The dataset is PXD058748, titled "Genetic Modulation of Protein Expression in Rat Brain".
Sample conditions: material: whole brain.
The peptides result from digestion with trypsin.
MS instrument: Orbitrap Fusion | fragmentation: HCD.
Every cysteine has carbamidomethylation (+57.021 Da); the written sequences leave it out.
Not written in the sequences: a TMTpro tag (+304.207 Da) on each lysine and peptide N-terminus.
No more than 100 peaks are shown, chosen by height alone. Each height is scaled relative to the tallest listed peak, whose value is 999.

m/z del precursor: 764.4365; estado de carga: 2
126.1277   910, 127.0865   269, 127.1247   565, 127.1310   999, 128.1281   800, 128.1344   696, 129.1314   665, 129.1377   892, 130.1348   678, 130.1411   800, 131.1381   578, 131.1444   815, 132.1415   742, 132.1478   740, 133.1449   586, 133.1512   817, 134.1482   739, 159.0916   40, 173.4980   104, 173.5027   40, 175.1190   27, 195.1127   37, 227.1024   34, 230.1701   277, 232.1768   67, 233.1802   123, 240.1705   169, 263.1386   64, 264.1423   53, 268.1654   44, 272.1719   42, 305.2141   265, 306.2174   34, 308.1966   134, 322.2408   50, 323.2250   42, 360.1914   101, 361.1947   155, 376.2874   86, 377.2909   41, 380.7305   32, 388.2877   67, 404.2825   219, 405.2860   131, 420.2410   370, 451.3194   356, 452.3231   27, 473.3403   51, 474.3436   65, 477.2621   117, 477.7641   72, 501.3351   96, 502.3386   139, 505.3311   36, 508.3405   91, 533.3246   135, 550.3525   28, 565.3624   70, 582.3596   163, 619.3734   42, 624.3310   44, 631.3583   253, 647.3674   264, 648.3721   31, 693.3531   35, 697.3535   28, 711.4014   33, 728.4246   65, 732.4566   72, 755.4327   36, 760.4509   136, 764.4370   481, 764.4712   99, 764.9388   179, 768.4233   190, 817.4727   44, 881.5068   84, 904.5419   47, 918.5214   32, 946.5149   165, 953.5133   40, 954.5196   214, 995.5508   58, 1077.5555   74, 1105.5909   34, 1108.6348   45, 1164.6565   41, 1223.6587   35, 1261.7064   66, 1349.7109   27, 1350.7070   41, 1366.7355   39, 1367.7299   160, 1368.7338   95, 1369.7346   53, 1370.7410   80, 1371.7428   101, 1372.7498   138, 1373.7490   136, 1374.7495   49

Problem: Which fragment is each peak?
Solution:
- 451.3194: y1
- 582.3596: y2
- 711.4014: y3
- 768.4233: y4
- 881.5068: y5
- 995.5508: y6
- 1108.6348: y7
- 420.2410: b1
- 533.3246: b2
- 647.3674: b3
- 760.4509: b4
- 817.4727: b5
- 946.5149: b6
- 1077.5555: b7
- 505.3311: a2
- 619.3734: a3
- 732.4566: a4
- 918.5214: a6
- 755.4327: p-H2O^2
- 764.4370: p^2
- 305.2141: tag ion
- 126.1277: reporter ion
- 127.1247: reporter ion
- 127.1310: reporter ion
- 128.1281: reporter ion
- 128.1344: reporter ion
- 129.1314: reporter ion
- 129.1377: reporter ion
- 130.1348: reporter ion
- 130.1411: reporter ion
- 131.1381: reporter ion
- 131.1444: reporter ion
- 132.1415: reporter ion
- 132.1478: reporter ion
- 133.1449: reporter ion
- 133.1512: reporter ion
- 134.1482: reporter ion
- 306.2174: tag ion M+1
- 452.3231: y1 M+1
- 648.3721: b3 M+1
- 764.9388: p^2 M+1

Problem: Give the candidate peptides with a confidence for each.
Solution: DLNLGEMK, 99%

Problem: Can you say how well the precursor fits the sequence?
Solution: The m/z should be 764.4385 in theory, so the error is -2.6 ppm.

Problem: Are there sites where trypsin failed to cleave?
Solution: None present.